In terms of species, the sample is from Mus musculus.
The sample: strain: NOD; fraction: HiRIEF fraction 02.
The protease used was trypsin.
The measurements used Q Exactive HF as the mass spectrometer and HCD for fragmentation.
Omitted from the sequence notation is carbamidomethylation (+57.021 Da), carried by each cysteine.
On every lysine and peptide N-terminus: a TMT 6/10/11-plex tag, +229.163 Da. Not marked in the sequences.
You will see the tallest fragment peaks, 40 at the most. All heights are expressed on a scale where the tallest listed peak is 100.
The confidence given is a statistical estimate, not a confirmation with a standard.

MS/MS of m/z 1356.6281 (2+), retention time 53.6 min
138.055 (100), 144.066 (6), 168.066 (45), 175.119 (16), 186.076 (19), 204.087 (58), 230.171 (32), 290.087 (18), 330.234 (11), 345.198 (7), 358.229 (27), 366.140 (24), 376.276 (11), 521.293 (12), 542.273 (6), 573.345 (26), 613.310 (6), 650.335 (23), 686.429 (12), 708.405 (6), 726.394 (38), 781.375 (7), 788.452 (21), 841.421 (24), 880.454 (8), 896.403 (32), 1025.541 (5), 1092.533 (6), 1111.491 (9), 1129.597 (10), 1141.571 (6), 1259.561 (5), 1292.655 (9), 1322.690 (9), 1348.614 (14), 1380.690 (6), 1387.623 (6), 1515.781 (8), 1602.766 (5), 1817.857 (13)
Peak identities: [(175.119, "y1"), (230.171, "whole tag"), (330.234, "a1"), (358.229, "b1"), (521.293, "b2"), (542.273, "y4"), (613.310, "y5"), (650.335, "b3"), (726.394, "y6"), (781.375, "b4"), (841.421, "y7"), (896.403, "b5"), (1111.491, "b7")]
Possible sequences:
  QYEMDSQFQGELADDLAGFYR | 99%
PTMs: only the fixed ones
Calculated monoisotopic mass: 2711.2376 Da
Share of listed intensity explained: 34%
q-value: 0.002
From protein: Aminopeptidase N (Anpep, P97449)
Observed mass: 2711.242 Da
Order not fixed by the main ion series: S6-Q7, F8-D14, G18-Y20